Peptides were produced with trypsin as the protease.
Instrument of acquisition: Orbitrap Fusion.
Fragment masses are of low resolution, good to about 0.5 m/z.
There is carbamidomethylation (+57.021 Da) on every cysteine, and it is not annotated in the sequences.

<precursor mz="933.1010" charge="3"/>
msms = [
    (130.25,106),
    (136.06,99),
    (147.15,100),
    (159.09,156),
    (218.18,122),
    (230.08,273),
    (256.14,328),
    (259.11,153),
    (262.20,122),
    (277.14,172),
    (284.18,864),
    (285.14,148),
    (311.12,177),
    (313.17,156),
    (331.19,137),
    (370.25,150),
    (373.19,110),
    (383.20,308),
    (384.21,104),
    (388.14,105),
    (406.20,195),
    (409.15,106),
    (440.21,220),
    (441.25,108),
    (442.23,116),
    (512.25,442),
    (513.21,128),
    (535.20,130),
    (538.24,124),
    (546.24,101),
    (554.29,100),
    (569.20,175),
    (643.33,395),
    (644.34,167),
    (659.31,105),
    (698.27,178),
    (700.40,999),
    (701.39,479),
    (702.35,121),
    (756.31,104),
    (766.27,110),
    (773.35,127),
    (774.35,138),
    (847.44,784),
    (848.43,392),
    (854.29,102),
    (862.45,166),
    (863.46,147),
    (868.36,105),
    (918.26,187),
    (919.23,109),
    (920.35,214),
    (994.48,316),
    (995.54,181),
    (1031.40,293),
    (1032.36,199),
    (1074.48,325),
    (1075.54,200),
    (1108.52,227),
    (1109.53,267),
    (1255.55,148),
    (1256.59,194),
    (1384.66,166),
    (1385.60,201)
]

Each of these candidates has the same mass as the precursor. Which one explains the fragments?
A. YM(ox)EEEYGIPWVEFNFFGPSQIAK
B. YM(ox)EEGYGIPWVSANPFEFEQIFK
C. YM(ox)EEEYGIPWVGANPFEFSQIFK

It is A, YM(ox)EEEYGIPWVEFNFFGPSQIAK.

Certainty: almost certain, 99%
Explained peaks:
ion	m/z
imm(Y)	136.06
y1	147.15
imm(W)	159.09
y2	218.18
y4^2	230.08
b2	311.12
y3-18	313.17
y3	331.19
b3	440.21
y4-17	442.23
y5	546.24
b4	569.20
y6	643.33
y6 M+1	644.34
b5 or b11-18^2	698.27
y7	700.40
y7 M+1	701.39
y8	847.44
y8 M+1	848.43
b7	918.26
b7 M+1	919.23
y9	994.48
y9 M+1	995.54
b8	1031.40
b8 M+1	1032.36
y10	1108.52
y11	1255.55
y12	1384.66